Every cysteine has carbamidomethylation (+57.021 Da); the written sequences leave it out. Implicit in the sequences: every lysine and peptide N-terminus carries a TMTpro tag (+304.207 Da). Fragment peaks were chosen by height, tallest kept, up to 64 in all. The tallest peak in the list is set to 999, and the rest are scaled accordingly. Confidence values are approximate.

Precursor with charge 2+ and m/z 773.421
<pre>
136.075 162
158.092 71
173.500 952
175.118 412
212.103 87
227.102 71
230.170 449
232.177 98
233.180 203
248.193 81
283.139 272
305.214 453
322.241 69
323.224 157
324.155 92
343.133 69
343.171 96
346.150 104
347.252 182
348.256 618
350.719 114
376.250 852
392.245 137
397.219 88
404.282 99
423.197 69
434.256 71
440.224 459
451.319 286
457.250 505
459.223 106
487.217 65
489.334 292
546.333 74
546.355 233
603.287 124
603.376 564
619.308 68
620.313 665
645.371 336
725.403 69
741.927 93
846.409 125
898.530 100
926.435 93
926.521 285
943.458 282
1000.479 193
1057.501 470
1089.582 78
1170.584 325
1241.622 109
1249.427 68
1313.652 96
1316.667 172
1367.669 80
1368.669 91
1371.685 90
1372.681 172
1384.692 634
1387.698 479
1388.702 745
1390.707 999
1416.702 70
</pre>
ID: ALGGPPEYPGQR
ID confidence: 99%
PTMs: only the fixed ones
Molecular formula: C63[13C]7H109N17[15N]2O20
Taxon: Rattus norvegicus
Ions assigned:
Imm-Y 136.075
y1-17 158.092
y1 175.118
internal GGP 212.103
internal PE 227.102
internal PGQ 283.139
intact tag 305.214
internal PPE 324.155
y3-17 343.171
a1 348.256
b1 376.250
y4-17 440.224
y4 457.250
internal PPEY 487.217
b2 489.334
b3 546.355
y5-17 603.287
b4 603.376
y5 620.313
y7 846.409
a7 898.530
y8-17 926.435
b7 926.521
y8 943.458
y9 1000.479
y10 1057.501
b8 1089.582
y11 1170.584

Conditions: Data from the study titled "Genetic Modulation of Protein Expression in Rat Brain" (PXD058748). The material is from Rattus norvegicus. Sample conditions: material: whole brain. The peptides come from proteins digested with trypsin. Acquired on Orbitrap Fusion with HCD.